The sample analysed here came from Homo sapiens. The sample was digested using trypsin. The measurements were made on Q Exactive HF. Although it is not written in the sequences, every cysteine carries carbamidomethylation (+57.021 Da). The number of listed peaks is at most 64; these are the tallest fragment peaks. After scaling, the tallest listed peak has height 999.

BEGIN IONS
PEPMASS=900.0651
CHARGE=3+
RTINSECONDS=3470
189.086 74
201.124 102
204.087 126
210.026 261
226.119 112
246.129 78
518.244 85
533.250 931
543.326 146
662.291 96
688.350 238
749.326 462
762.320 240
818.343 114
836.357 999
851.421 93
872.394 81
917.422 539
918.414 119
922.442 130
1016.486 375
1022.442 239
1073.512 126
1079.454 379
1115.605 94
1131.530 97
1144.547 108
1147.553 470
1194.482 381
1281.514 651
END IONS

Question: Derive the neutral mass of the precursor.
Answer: M = (m/z − 1.00728) × 3 = 2697.173 Da.

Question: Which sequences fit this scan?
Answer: TTGGKDEEVVQCLSDGWSSQ[+0.9840]PTCR
Confidence in the match: 99%

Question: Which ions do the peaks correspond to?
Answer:
internal LS: 201.124
y4: 533.250
y5: 662.291
y6: 749.326
b8: 818.343
y7: 836.357
b9: 917.422
b10: 1016.486
y8: 1022.442
y9: 1079.454
b11: 1144.547
y10: 1194.482
y11: 1281.514